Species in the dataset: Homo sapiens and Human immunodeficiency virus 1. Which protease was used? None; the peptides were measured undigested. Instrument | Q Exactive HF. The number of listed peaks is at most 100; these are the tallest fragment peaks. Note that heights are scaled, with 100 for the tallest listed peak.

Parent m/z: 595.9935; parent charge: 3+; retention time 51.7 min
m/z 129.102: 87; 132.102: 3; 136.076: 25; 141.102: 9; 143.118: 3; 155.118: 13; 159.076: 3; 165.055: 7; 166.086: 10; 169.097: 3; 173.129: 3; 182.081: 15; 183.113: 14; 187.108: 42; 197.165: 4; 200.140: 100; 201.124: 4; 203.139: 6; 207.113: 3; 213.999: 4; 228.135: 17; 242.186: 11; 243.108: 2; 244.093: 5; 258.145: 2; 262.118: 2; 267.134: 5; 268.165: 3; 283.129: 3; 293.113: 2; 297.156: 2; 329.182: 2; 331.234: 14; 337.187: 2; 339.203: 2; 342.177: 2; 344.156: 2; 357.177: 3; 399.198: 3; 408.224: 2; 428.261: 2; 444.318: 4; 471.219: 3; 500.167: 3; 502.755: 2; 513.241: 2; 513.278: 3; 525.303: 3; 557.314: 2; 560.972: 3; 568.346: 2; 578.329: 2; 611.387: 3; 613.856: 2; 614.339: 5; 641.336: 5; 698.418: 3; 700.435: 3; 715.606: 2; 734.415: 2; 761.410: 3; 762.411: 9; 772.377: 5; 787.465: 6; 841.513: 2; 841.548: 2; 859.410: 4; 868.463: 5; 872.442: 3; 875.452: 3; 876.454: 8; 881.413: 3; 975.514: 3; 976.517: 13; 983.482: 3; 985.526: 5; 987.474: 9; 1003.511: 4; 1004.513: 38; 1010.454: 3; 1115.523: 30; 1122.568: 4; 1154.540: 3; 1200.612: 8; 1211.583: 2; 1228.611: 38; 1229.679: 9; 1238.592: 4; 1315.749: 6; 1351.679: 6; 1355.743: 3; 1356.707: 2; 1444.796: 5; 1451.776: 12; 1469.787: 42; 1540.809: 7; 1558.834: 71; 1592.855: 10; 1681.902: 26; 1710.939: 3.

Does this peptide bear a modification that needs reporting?
Nope.

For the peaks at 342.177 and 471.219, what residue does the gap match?
The gap comes to 129.042. The residue that fits is glutamate (E), residue mass 129.043.

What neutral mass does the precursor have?
First m/z − 1.00728, then × 3: 1784.959 Da.

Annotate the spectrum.
* 200.140 = a2
* 203.139 = y2
* 228.135 = b2
* 331.234 = y3
* 342.177 = b3
* 344.156 = int. SGAQ
* 357.177 = int. INE
* 444.318 = y4
* 471.219 = b4
* 513.278 = int. NEIR
* 700.435 = y7
* 787.465 = y8
* 868.463 = b7
* 1315.749 = y12
* 1444.796 = y13
* 1558.834 = y14

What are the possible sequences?
NINEIRQMSGAQIKIA (0.99)

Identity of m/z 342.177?
The peak at m/z 342.177 is b3: the first 3 residues (NIN), charge 1+.